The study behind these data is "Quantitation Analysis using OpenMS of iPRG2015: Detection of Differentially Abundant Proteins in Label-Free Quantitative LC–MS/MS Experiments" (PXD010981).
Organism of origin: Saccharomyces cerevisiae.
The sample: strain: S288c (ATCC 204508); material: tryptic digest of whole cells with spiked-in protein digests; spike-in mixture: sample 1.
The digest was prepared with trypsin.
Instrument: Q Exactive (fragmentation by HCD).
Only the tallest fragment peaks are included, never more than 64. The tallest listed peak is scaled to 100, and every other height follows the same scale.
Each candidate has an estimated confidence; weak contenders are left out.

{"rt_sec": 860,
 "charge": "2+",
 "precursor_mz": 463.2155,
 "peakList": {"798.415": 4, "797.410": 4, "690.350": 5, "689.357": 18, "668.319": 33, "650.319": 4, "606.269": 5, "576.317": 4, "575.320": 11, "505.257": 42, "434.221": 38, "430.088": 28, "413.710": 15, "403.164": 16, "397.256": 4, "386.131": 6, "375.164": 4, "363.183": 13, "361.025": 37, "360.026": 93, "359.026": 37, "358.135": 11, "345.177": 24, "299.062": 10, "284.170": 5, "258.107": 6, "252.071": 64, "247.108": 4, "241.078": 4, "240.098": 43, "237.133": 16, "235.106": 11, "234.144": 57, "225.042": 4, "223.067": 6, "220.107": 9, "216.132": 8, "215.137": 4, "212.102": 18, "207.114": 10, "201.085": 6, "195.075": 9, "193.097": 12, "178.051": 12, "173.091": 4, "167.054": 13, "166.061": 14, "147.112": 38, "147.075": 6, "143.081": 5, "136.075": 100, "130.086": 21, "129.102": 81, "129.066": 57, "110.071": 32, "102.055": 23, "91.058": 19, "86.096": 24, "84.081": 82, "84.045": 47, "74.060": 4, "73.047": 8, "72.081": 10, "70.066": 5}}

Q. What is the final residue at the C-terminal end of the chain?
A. Lysine [K].

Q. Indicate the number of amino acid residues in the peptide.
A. The peptide is 8 residues long.

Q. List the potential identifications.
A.
1. EQYAAESK | very high

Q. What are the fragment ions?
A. y1 at 147.112; y2 at 234.144; y3 at 363.183; y4 at 434.221; y5 at 505.257; y6 at 668.319; b2 at 258.107; y1-H2O at 129.102; y1-NH3 at 130.086; y2-H2O at 216.132; y3-H2O at 345.177; y6-H2O at 650.319; b2-H2O at 240.098; b2-NH3 at 241.078; b3-H2O at 403.164; a1 at 102.055; immonium E-H2O at 84.045; immonium K-NH3 at 84.081; immonium Y at 136.075

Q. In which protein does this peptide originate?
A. Large ribosomal subunit protein uL18 (RPL5, P26321), residues 263 to 270.

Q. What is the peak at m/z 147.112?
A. m/z 147.112, ion y1, the last residue (K), charge 1+.